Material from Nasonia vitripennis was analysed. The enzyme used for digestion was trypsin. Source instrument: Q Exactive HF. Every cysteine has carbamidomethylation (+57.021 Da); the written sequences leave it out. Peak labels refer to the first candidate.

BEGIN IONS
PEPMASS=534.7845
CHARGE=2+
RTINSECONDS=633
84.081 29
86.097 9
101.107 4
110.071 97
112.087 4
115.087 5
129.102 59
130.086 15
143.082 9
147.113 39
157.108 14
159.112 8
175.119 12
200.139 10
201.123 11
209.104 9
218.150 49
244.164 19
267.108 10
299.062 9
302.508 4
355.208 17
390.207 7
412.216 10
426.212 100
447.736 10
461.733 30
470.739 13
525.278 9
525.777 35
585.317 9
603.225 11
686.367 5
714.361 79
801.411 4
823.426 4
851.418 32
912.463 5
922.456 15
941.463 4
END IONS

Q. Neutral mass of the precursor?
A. From (m/z − 1.00728) × 2 we get 1067.554 Da.

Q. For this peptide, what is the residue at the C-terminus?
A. Lysine, i.e. K.

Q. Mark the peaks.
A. {"y1+ +K": 147.113, "y2+ +A": 218.150, "y3+ +H": 355.208, "y8+": 912.463, "b5+": 585.317, "b6+ +E": 714.361, "b7+ +H": 851.418, "b7++": 426.212, "b8+ +A": 922.456, "b8++": 461.733, "y1-H2O+": 129.102, "y1-NH3+": 130.086, "y2-H2O+": 200.139, "y2-NH3+": 201.123, "a6+": 686.367, "a7+": 823.426, "prec-H2O++": 525.777, "internal HA": 209.104, "internal EH": 267.108, "imm(K-NH3)": 84.081, "imm(L/I)": 86.097, "imm(K)": 101.107, "imm(H)": 110.071, "imm(R-NH3)": 112.087}

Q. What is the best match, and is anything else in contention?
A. RPSMIEHAK
Confidence in the match: high, 99%

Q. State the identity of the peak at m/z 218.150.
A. m/z 218.150 is labelled y2+, which refers to the last 2 residues (AK), charge 1+.

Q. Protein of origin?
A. Trehalose-6-phosphate synthase (100120006, A0A7M7IZH9), residues 652 to 660.

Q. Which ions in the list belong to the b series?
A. b5, b6, b7 and b8.

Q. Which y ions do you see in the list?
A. y1, y2, y3 and y8.